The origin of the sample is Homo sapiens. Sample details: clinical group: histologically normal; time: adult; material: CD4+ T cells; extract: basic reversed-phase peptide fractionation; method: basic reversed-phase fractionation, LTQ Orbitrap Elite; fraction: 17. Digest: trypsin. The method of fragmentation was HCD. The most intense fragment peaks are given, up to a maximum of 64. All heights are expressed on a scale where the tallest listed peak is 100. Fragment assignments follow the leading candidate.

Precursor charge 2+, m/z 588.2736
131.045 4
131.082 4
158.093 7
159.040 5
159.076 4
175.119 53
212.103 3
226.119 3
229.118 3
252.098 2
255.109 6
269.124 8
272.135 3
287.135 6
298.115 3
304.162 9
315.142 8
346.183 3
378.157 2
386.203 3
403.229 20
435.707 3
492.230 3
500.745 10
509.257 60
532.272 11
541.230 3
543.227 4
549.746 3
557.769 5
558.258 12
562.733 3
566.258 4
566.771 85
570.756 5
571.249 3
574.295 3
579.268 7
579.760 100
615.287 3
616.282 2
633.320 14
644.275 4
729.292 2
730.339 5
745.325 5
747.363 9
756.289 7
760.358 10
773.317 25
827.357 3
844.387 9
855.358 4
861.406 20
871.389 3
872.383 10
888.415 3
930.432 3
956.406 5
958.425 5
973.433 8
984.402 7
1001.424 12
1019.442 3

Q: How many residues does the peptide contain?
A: Its length is 9 residues.

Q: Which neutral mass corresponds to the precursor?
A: 1174.533 Da, calculated as (m/z − 1.00728) × 2.

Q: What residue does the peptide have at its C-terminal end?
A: R, that is, arginine.

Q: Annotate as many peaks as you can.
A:
175.119	y1 +R
304.162	y2 +E
403.229	y3 +V
532.272	y4 +E
633.320	y5 +T
747.363	y6 +N
861.406	y7 +N
509.257	y8^2 +R
159.040	b1 +(carb)-D
315.142	b2 +R
543.227	b4 +NN
644.275	b5 +T
773.317	b6 +E
872.383	b7 +V
1001.424	b8 +E
158.093	y1-NH3
287.135	y2-NH3
386.203	y3-NH3
730.339	y6-NH3
844.387	y7-NH3
500.745	y8-NH3^2
298.115	b2-NH3
756.289	b6-NH3
378.157	b6-H2O^2
855.358	b7-NH3
984.402	b8-NH3
131.045	a1
616.282	a5
745.325	a6
973.433	a8
579.268	p-H2O^2
579.760	p-NH3^2
229.118	int(EV)

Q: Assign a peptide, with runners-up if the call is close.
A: (carb)-DRNNTEVER
Confidence: 0.99
Next best: -
Probably mixed in: SAEQGEVENGR, 2+, precursor 588.27. Ions: b2 159.076, y3 346.183, y5 574.295, y7 760.358, y8 888.415